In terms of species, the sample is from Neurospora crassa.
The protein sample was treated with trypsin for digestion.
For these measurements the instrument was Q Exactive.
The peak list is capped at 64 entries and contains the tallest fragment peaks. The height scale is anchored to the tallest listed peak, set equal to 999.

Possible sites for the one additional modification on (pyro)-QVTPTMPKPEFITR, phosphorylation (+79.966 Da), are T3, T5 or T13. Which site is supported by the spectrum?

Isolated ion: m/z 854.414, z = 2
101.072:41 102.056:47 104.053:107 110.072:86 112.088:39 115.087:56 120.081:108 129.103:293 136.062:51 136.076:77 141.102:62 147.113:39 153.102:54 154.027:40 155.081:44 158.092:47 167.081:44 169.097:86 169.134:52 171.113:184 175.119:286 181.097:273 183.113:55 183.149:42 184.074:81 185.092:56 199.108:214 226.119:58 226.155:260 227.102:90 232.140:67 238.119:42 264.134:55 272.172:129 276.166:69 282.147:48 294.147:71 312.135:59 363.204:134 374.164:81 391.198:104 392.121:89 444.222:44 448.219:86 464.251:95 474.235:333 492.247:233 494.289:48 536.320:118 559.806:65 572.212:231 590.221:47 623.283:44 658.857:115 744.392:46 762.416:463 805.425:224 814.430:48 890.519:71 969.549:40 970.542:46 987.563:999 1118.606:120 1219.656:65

The ions b3+ at 392.121, y11++ at 658.857 and y10+ at 1219.656 fit T3 and not T5. Take y6+ at 762.416, y8+ at 987.563 and y9+ at 1118.606: this evidence fits T3 and not T13. The location is T3: (pyro)-QVT(ph)PTMPKPEFITR.

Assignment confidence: very strong, 99%
Fragment annotation:
987.563 → y8+
762.416 → y6+
175.119 → y1+
181.097 → internal PT-H2O
226.155 → internal PK
492.247 → b5-H3PO4+
572.212 → b5-H2O+
805.425 → precursor-H3PO4++
199.108 → internal PT
171.113 → internal PT-CO
1118.606 → y9+
536.320 → y4+
658.857 → y11++
120.081 → imm(F)
104.053 → imm(M)
391.198 → b4-H3PO4+
227.102 → internal PE
392.121 → b3+
890.519 → y7+
294.147 → b3-H3PO4+
276.166 → y2+
1219.656 → y10+
559.806 → y9++
183.113 → a2+
494.289 → y8++
102.056 → imm(E)
158.092 → y1-NH3+
590.221 → b5+
970.542 → y8-NH3+
623.283 → b6-H3PO4+
101.072 → imm(Q)
969.549 → y8-H2O+
112.088 → imm(R-NH3)